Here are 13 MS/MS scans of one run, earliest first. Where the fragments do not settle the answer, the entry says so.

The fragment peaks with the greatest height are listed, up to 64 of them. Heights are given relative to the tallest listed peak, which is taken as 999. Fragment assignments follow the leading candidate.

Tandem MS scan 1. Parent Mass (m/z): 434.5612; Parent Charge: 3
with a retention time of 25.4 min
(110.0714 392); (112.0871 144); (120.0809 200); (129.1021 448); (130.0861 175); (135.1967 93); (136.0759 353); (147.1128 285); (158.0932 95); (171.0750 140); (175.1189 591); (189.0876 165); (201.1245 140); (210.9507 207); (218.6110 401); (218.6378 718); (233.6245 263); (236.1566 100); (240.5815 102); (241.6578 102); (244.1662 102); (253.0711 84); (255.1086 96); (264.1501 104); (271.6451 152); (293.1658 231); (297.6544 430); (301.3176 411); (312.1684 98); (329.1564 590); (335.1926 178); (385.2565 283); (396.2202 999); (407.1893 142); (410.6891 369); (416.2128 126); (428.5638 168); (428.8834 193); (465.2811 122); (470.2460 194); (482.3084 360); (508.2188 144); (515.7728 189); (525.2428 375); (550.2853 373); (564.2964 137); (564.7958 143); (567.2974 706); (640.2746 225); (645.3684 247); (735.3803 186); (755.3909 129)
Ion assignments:
175.1189: y1 +R
385.2565: y3 +PL
482.3084: y4 +P
241.6578: y4++
645.3684: y5 +Y
515.7728: y9++
396.2202: y10+++ +R
329.1564: b3 +DRG
271.6451: b5++ +GR
410.6891: b7++ +DY
158.0932: y1-NH3
465.2811: y4-NH3
255.1086: b2-NH3
640.2746: b6-NH3
428.5638: precursor-H2O+++
428.8834: precursor-NH3+++
112.0871: Imm-R-NH3
136.0759: Imm-Y
Leading candidate: DRGGRDYPPLR
Chance of being right: 0.99
Modifications: none
Explained intensity: 39%
Source protein: Protein bassoon (Bsn, O88737)
Residues whose order the peaks leave open: G4-R5, P9-L10

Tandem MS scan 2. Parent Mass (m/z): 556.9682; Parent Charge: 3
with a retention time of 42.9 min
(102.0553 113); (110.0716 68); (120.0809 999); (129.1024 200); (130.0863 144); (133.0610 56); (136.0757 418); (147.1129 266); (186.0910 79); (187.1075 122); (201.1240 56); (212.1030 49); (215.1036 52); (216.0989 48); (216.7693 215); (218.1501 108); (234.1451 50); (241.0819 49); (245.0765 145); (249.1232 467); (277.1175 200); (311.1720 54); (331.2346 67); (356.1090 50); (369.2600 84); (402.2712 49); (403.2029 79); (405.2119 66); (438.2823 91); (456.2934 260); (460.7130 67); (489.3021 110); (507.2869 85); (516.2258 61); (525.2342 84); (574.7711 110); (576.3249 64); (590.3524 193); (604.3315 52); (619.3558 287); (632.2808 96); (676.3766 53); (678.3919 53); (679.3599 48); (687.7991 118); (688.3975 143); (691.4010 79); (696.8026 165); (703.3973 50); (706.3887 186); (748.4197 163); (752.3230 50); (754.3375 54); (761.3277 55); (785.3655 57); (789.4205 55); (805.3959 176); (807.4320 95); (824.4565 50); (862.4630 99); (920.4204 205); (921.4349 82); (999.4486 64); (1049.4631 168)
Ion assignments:
147.1129: y1 +K
218.1501: y2 +A
331.2346: y3 +L
402.2712: y4 +A
489.3021: y5 +S
590.3524: y6 +T
691.4010: y7 +T
748.4197: y8 +G
862.4630: y9 +N
369.2600: b3 +RLV
456.2934: b4 +S
619.3558: b5 +Y
706.3887: b6 +S
807.4320: b7 +T
129.1024: y1-H2O
130.0863: y1-NH3
201.1240: y2-NH3
438.2823: b4-H2O
789.4205: b7-H2O
678.3919: a6
136.0757: Imm-Y
Leading candidate: RLVSYSTNGTTSALAK
Chance of being right: 0.99
Modifications: none
Explained intensity: 37%
Source protein: NAD(+) hydrolase SARM1 (Sarm1, Q6PDS3)
Residues whose order the peaks leave open: R1-V3

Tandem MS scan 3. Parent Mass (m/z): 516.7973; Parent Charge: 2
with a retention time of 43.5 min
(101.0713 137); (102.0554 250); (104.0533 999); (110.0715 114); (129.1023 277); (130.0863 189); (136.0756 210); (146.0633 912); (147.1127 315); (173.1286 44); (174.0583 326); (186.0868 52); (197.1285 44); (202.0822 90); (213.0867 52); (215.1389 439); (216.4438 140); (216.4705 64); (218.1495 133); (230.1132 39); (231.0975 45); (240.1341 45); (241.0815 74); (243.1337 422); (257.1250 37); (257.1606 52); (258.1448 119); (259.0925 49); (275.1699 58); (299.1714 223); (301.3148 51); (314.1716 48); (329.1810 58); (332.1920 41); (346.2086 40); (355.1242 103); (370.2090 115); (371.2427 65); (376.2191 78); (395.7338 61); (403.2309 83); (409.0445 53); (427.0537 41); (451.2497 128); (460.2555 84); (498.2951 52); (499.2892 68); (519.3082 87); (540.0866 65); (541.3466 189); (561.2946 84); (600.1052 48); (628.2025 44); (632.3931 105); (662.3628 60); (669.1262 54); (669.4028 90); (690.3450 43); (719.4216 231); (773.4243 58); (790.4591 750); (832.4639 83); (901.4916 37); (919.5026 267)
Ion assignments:
147.1127: y1 +K
519.3082: y4 +CRI
632.3931: y5 +L
719.4216: y6 +S
790.4591: y7 +A
395.7338: y7++
919.5026: y8 +E
460.2555: y8++
243.1337: b2 +IE
314.1716: b3 +A
129.1023: y1-H2O
130.0863: y1-NH3
901.4916: y8-H2O
451.2497: y8-H2O++
215.1389: a2
102.0554: Imm-E
Leading candidate: IEASLCRIK
Chance of being right: 0.99
Modifications: none
Explained intensity: 39%
Source protein: Guanine nucleotide-binding protein G(I)/G(S)/G(O) subunit gamma-3 (Gng3, P63216)
Residues whose order the peaks leave open: C6-I8

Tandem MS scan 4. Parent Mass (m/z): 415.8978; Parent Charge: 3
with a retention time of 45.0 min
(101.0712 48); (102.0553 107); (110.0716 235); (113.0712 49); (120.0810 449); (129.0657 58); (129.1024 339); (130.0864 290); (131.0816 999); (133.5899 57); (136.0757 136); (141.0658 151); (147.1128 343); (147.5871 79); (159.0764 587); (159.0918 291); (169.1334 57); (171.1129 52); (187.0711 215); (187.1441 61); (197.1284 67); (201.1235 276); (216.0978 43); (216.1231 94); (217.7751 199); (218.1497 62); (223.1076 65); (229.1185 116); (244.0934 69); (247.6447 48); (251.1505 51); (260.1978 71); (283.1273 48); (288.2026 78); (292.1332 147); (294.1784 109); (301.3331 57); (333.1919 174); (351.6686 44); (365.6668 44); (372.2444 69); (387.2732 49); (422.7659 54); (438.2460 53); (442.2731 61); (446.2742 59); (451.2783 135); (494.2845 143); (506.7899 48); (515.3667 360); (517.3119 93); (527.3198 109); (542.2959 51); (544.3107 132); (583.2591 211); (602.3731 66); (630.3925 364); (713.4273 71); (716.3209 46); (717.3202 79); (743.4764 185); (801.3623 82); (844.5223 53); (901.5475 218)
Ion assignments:
147.1128: y1 +K
260.1978: y2 +L
515.3667: y4 +VR
630.3925: y5 +D
743.4764: y6 +L
372.2444: y6++
844.5223: y7 +T
422.7659: y7++
901.5475: y8 +G
451.2783: y8++
544.3107: y10++ +GE
159.0764: b2 +SA
216.0978: b3 +G
129.1024: y1-H2O
130.0864: y1-NH3
442.2731: y8-H2O++
506.7899: y9-H2O++
141.0658: b2-H2O
131.0816: a2
101.0712: AG-CO internal
129.0657: AG internal
187.0711: GE internal
201.1235: LD-CO internal
229.1185: LD internal
244.0934: GEG internal
102.0553: Imm-E
Leading candidate: SAGEGTLDVRLK
Chance of being right: 0.99
Modifications: none
Explained intensity: 58%
Residues whose order the peaks leave open: S1-A2, V9-R10
Probable co-eluting peptide: RHSSDFALWK (3+, m/z 416.22): y2 333.1919, y3 446.2742, y4 517.3119, b5 583.2591, b7 801.3623

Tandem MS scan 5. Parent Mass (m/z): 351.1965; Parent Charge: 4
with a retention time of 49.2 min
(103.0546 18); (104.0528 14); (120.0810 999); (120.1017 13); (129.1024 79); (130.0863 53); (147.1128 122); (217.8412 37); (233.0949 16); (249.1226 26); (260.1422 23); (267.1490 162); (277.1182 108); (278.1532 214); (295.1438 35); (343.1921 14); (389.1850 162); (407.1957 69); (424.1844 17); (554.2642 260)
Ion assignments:
147.1128: y1 +K
343.1921: y8+++
129.1024: y1-H2O
130.0863: y1-NH3
120.0810: Imm-F
Leading candidate: NIFPYHEVRVK
Chance of being right: 0.60

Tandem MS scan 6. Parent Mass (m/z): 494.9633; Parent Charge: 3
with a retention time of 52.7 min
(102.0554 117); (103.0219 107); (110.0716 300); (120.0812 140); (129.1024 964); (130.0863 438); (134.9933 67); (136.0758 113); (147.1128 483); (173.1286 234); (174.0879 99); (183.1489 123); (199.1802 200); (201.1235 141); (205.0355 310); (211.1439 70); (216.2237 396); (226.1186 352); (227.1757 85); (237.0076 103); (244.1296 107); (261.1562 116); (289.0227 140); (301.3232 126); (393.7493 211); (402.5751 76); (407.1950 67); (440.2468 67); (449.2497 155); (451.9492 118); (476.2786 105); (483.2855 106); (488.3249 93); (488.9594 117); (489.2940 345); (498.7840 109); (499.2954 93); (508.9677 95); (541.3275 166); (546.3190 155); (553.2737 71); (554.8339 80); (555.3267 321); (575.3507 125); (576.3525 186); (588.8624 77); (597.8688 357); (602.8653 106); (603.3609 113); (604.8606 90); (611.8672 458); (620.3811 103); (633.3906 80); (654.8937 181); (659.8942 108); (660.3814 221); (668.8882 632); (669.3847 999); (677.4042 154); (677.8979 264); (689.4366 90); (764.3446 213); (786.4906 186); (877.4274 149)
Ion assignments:
147.1128: y1 +K
261.1562: y2 +N
451.9492: y12+++
449.2497: b8++
498.7840: b9++ +V
555.3267: b10++ +I
611.8672: b11++ +L
668.8882: b12++ +N
129.1024: y1-H2O
130.0863: y1-NH3
244.1296: y2-NH3
553.2737: b5-H2O
440.2468: b8-H2O++
546.3190: b10-H2O++
602.8653: b11-H2O++
603.3609: b11-NH3++
660.3814: b12-NH3++
102.0554: a1
488.9594: precursor-H2O+++
489.2940: precursor-NH3+++
669.3847: b12++ isotope
Leading candidate: EGDRLIGRVILNK
Chance of being right: 0.90
Modifications: none
Explained intensity: 49%
Source protein: Regulating synaptic membrane exocytosis protein 1 (Rims1, Q99NE5)
Residues whose order the peaks leave open: G2-R8

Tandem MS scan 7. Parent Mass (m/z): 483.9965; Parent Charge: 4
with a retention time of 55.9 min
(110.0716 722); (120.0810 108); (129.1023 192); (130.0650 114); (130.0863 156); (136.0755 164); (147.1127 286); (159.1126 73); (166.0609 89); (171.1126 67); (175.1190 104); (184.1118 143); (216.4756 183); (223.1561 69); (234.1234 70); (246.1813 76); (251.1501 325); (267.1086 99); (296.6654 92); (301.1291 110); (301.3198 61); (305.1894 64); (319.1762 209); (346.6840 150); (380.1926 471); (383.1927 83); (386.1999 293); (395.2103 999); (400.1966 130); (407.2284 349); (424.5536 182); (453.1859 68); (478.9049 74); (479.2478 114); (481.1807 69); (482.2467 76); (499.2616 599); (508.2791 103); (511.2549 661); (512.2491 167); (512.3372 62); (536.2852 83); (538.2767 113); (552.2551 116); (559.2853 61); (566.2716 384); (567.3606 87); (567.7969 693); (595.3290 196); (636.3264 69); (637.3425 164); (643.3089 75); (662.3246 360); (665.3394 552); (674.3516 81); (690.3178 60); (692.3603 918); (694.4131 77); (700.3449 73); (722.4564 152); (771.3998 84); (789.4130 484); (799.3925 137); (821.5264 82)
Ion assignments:
175.1190: y1 +R
511.2549: y8++
567.7969: y9++ +I
636.3264: y10++ +H
424.5536: y10+++
478.9049: y11+++ +Y
499.2616: b4
662.3246: b5 +Y
400.1966: b6++ +H
690.3178: y5-NH3
559.2853: y9-NH3++
110.0716: Imm-H
136.0755: Imm-Y
Leading candidate: NRLDYHISVQNMMRR
Chance of being right: 0.90
Modifications: none
Explained intensity: 29%
Source protein: ATP synthase peripheral stalk subunit b, mitochondrial (Atp5pb, Q9CQQ7)
Residues whose order the peaks leave open: N1-D4, S8-R14

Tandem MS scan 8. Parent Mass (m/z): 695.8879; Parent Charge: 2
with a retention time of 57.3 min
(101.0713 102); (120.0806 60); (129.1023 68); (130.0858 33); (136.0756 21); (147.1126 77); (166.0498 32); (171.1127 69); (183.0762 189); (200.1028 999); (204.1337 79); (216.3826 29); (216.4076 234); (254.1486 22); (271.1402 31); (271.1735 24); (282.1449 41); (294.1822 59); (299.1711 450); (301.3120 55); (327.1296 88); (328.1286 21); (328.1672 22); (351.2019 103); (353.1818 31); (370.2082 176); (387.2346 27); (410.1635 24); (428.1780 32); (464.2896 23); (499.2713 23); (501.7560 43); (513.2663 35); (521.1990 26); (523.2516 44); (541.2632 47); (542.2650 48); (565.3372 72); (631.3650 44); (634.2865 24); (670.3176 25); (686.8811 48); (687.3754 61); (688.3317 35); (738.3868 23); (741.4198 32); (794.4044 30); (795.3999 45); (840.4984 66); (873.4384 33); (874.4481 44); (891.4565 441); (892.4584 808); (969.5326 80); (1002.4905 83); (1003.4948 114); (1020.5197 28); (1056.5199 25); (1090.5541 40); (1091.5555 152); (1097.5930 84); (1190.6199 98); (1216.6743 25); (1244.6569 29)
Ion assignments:
147.1126: y1 +K
294.1822: y2 +F
631.3650: y10++
741.4198: b6
840.4984: b7 +V
969.5326: b8 +E
1097.5930: b9 +Q
1244.6569: b10 +F
129.1023: y1-H2O
130.0858: y1-NH3
686.8811: precursor-H2O++
687.3754: precursor-NH3++
101.0713: Imm-Q
120.0806: Imm-F
Leading candidate: EIRTQLVEQFK
Chance of being right: 0.90
Modifications: none
Explained intensity: 14%
Source protein: SLIT-ROBO Rho GTPase-activating protein 3 (Srgap3, Q812A2)
Residues whose order the peaks leave open: I2-L6
Probable co-eluting peptide: AQVAQPGGDTIFGK (2+, m/z 694.86): b2 200.1028, y2 204.1337, b3 299.1711, y3 351.2019, b4 370.2082, y5 565.3372, y8 794.4044, y9 891.4565, y11 1090.5541

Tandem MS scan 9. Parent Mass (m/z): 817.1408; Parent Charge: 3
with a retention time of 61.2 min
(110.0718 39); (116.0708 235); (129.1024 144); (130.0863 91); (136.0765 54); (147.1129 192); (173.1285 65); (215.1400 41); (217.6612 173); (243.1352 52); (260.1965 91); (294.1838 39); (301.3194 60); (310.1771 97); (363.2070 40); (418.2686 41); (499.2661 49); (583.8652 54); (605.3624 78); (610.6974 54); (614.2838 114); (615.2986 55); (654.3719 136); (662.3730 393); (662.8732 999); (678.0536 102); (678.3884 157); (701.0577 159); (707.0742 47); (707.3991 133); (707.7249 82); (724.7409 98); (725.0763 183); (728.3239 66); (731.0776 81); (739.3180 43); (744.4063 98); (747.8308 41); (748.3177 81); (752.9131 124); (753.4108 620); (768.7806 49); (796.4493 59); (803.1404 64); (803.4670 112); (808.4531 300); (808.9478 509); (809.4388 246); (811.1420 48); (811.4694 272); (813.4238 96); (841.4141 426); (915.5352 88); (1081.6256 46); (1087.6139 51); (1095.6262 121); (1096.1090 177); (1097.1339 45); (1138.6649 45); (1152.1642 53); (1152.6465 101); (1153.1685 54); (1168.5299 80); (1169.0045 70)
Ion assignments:
147.1129: y1 +K
260.1965: y2 +I
418.2686: y4 +SA
583.8652: b10++
915.5352: b17++
1095.6262: b21++
1152.1642: b22++ +I
129.1024: y1-H2O
130.0863: y1-NH3
1081.6256: y21-H2O++
811.1420: precursor-H2O+++
811.4694: precursor-NH3+++
Leading candidate: LRRAVSEVVRPASTPPIMASAIK
Chance of being right: 0.60

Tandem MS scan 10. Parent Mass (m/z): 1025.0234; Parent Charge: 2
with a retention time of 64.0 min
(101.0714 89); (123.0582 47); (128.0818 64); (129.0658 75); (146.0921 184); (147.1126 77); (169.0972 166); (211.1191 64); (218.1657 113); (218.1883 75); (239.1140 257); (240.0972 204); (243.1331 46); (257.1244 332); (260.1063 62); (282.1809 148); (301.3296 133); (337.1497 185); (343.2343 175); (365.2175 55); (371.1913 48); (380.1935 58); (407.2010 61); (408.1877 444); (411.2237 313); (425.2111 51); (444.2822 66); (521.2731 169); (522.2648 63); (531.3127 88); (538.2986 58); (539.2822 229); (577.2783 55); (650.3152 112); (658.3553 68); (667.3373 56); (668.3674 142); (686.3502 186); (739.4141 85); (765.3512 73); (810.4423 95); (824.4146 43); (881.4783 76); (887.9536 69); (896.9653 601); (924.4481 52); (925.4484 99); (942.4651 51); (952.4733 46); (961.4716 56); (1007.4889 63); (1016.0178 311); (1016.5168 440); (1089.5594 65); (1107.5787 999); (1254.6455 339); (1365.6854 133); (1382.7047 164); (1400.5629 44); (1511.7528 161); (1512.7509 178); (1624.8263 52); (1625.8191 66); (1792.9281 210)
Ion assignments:
147.1126: y1 +K
343.2343: y3 +PV
444.2822: y4 +T
531.3127: y5 +S
668.3674: y6 +H
739.4141: y7 +A
810.4423: y8 +A
881.4783: y9 +A
1107.5787: y11 +PE
1254.6455: y12 +F
1382.7047: y13 +Q
1511.7528: y14 +E
1624.8263: y15 +L
1792.9281: y17 +PA
896.9653: y17++
257.1244: b2 +QQ
425.2111: b4 +PA
538.2986: b5 +L
667.3373: b6 +E
942.4651: b8 +QF
1089.5594: y11-H2O
1365.6854: y13-NH3
887.9536: y17-H2O++
952.4733: y18-NH3++
239.1140: b2-H2O
240.0972: b2-NH3
337.1497: b3-NH3
407.2010: b4-H2O
408.1877: b4-NH3
521.2731: b5-NH3
650.3152: b6-NH3
924.4481: b8-H2O
925.4484: b8-NH3
101.0714: a1
1016.0178: precursor-H2O++
1016.5168: precursor-NH3++
169.0972: PA internal
243.1331: LE internal
282.1809: PAL internal
371.1913: LEQ internal
411.2237: PALE internal
539.2822: PALEQ internal
686.3502: PALEQF internal
1512.7509: y14 isotope
1625.8191: y15 isotope
Leading candidate: QQPALEQFPEAAAHSTPVK
Chance of being right: 0.99
Modifications: none
Explained intensity: 85%
Residues whose order the peaks leave open: P3-A4, P9-E10, P17-V18

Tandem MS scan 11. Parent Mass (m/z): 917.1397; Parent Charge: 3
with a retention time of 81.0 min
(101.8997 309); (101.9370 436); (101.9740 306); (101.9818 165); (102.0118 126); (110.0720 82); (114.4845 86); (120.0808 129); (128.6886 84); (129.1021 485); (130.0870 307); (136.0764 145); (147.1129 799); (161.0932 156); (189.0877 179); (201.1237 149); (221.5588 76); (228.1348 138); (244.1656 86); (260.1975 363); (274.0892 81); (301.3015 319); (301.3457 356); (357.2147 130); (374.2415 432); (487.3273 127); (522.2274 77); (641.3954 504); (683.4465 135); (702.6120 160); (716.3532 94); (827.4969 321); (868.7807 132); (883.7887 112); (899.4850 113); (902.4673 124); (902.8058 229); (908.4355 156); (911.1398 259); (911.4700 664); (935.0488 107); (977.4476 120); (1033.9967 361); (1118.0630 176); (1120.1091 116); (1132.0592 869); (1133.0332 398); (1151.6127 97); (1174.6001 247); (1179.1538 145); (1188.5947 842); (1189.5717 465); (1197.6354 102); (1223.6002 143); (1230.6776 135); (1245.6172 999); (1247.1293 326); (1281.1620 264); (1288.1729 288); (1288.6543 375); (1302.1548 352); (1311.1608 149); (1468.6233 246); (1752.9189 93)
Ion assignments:
147.1129: y1 +K
260.1975: y2 +L
374.2415: y3 +N
487.3273: y4 +I
244.1656: y4++
683.4465: y6 +PV
641.3954: y11++
827.4969: y14++ +RSE
1179.1538: y21++
1281.1620: y23++ +CT
189.0877: b2 +TS
1468.6233: b14
977.4476: b18++
1033.9967: b19++ +I
1132.0592: b21++ +PV
1188.5947: b22++ +I
1245.6172: b23++ +N
1302.1548: b24++ +L
129.1021: y1-H2O
130.0870: y1-NH3
357.2147: y3-NH3
1120.1091: y20-NH3++
274.0892: b3-H2O
161.0932: a2
911.1398: precursor-H2O+++
911.4700: precursor-NH3+++
228.1348: IN internal
Leading candidate: TSCTTESTGLDRSELRSEIPVINLK
Chance of being right: 0.90
Modifications: none
Explained intensity: 57%
Source protein: Reticulon-3 (Rtn3, Q9ES97)
Residues whose order the peaks leave open: T1-S2, C3-T4, T5-D11, R12-E14, L15-E18, P20-V21

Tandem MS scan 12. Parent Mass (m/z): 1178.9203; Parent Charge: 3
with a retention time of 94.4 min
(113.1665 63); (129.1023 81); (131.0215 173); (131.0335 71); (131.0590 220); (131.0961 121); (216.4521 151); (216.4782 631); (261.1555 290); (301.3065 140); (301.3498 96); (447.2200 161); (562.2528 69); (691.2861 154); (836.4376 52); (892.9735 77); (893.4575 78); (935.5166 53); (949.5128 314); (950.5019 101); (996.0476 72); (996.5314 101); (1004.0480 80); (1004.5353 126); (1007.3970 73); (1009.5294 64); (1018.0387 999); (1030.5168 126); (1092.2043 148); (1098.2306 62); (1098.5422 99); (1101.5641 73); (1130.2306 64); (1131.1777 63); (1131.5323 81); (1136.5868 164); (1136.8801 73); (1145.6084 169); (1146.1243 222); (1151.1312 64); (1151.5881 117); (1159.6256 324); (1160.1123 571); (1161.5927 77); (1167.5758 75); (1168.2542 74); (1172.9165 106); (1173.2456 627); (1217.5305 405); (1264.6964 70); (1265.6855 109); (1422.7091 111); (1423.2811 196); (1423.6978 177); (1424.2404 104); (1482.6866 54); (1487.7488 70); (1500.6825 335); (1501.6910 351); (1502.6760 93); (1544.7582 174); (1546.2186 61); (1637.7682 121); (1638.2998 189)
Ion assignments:
261.1555: y2 +NK
447.2200: y4 +AD
562.2528: y5 +D
691.2861: y6 +E
1007.3970: y9 +SND
1217.5305: y11 +PI
1500.6825: y14 +PSV
1637.7682: y15 +H
836.4376: b14++
892.9735: b15++ +L
949.5128: b16++ +L
1018.0387: b17++ +H
1159.6256: b20++ +PSV
1264.6964: b22++ +PI
1422.7091: b25++ +SND
1544.7582: b27++ +ED
129.1023: y1-H2O
1482.6866: y14-H2O
1638.2998: y29-NH3++
1009.5294: b17-NH3++
1101.5641: b19-NH3++
1172.9165: precursor-H2O+++
1173.2456: precursor-NH3+++
1501.6910: y14 isotope
Leading candidate: LEAERFENLREIGNLLHPSVPISNDEDADNK
Chance of being right: 0.90
Modifications: none
Explained intensity: 50%
Source protein: Serine--tRNA ligase, cytoplasmic (Sars1, P26638)
Residues whose order the peaks leave open: L1-N14, P18-V20, P21-I22, S23-D25, A28-D29, N30-K31

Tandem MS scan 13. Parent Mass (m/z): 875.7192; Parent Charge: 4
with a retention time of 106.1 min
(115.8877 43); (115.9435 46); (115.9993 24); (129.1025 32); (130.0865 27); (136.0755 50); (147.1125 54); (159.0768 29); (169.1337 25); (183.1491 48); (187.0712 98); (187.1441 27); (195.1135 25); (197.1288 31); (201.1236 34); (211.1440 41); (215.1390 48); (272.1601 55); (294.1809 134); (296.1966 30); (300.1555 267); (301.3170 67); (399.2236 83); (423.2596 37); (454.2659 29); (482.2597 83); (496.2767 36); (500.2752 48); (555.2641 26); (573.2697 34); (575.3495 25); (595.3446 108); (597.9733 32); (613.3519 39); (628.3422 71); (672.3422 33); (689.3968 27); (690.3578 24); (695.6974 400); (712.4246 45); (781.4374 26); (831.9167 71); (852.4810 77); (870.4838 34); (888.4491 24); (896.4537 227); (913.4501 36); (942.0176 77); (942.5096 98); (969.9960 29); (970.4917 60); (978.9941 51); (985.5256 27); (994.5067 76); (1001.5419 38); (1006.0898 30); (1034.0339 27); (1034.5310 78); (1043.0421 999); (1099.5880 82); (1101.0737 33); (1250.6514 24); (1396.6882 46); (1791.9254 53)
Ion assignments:
147.1125: y1 +K
423.2596: y3 +YI
1396.6882: y11
896.4537: y15++
597.9733: y15+++
994.5067: y17++ +PV
1043.0421: y18++ +P
695.6974: y18+++
1099.5880: y19++ +I
187.0712: b2 +DA
300.1555: b3 +I
399.2236: b4 +V
500.2752: b5 +T
613.3519: b6 +I
712.4246: b7 +V
870.4838: b9 +SA
1001.5419: b10 +M
129.1025: y1-H2O
130.0865: y1-NH3
1034.0339: y18-H2O++
482.2597: b5-H2O
595.3446: b6-H2O
781.4374: b8-H2O
852.4810: b9-H2O
159.0768: a2
272.1601: a3
169.1337: PV-CO internal
183.1491: IP-CO internal
187.1441: TI-CO internal
195.1135: PP internal
197.1288: PV internal
201.1236: VT internal
211.1440: IP internal
215.1390: TI internal
294.1809: PPV internal
136.0755: Imm-Y
Leading candidate: DAIVTIVSAMSTIIPPVPLANPENQFRSDYIK
Chance of being right: 0.90
Modifications: none
Explained intensity: 75%
Source protein: Guanine nucleotide-binding protein G(olf) subunit alpha (Gnal, Q8CGK7)
Residues whose order the peaks leave open: D1-A2, S8-A9, S11-I13, P16-V17, P18-N21, P22-D29, Y30-I31

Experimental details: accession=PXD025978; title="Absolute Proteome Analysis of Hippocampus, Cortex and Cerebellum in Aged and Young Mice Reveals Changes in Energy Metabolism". The sample under study is from Mus musculus. Protein cleavage by trypsin. How were the spectra acquired? On Q Exactive HF, using HCD.